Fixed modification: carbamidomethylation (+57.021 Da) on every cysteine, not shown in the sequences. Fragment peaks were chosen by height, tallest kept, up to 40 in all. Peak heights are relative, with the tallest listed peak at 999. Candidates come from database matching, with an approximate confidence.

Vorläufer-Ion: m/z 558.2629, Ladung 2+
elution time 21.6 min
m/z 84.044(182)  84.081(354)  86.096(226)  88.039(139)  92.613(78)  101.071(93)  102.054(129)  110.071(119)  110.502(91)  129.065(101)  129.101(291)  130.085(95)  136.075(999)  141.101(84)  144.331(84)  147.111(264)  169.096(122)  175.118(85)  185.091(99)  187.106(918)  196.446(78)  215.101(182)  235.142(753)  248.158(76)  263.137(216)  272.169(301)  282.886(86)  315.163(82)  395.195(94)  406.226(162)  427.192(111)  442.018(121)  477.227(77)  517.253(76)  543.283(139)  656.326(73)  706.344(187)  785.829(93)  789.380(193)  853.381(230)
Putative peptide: YVM(+15.99)YHGTTK
Certainty: 0.99
Mods: oxidation on M3
Molecular formula: C50H74N12O15S
Calculated mass: 1114.5117 Da
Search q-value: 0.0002
Measured neutral mass: 1114.511 Da
Assignments:
- 147.11: y(1)+
- 248.16: y(2)+
- 406.23: y(4)+
- 543.28: y(5)+
- 706.34: y(6)+
- 853.38: y(7)+
- 427.19: y(7)++
- 263.14: b(2)+
- 129.10: y(1)-H2O+
- 130.09: y(1)-NH3+
- 789.38: y(7)-CH4SO+
- 395.20: y(7)-CH4SO++
- 235.14: a(2)+
- 84.08: immonium K-NH3
- 110.07: immonium H
- 136.08: immonium Y

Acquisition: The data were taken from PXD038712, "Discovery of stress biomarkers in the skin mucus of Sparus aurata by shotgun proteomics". This one is from Sparus aurata. Recorded for this sample: material: skin mucus; treatment: repeated net-handling. Protease: trypsin. Data acquired on Q Exactive.